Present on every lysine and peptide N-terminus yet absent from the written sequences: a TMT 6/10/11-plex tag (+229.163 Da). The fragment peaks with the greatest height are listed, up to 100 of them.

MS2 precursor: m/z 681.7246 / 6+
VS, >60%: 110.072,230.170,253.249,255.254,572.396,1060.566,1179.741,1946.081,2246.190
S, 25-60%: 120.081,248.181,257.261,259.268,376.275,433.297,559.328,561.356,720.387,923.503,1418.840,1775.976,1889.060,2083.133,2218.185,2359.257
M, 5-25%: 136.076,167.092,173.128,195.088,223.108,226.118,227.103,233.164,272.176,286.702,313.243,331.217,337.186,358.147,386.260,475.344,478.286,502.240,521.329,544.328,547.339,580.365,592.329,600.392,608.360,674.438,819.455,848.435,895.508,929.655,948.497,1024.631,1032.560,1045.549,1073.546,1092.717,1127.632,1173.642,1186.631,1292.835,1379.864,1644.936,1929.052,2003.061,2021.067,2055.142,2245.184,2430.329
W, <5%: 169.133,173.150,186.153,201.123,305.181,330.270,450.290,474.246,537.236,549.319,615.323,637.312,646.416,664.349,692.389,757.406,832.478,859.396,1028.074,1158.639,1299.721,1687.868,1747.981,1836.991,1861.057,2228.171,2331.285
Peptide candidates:
  TFNQVEIKPEMIGHYLAEFSISYKPVK (99%)
Modified residues: only the fixed ones
Precursor error: +3.8 ppm
Order taken from the database: I7-K8, P9-E10, L16-A17, E18-F19
Peak annotations:
- cleaved tag, 230.170
- imm. H, 110.072
- b_13, 1946.081
- y_6, 1179.741
- b_15, 2246.190
- y_3, 572.396
- imm. F, 120.081
- b_8, 1418.840
- y_1, 376.275
- b_14, 2083.133
- b_4, 720.387
- b_11, 1775.976
- b_12, 1889.060
- a_14, 2055.142
- b_3, 592.329
- b_10, 1644.936
- y_5, 1092.717
- imm. Y, 136.076
- SYK internal, 608.360
- y_4, 929.655
- y_7, 1292.835
- b_1, 331.217
- b_2, 478.286
- b_17, 2430.329
- GH-28 internal, 167.092
- y_2, 475.344
- y_8, 1379.864
- b_6, 948.497
- PE internal, 227.103
- EIK internal, 600.392
- SI-28 internal, 173.128
- b_13-17, 1929.052
- GH internal, 195.088
- YK internal, 521.329
- b_5, 819.455
- y_3^2+, 286.702
- a_4, 692.389
- a_11, 1747.981
- a_12, 1861.057
- a_2, 450.290
- SI internal, 201.123

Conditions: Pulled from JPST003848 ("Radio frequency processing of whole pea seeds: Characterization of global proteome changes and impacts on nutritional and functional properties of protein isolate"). Source species: Lathyrus oleraceus subsp. oleraceus. Sample details: material: seed protein isolate. The protease used was trypsin. Measured on Q Exactive.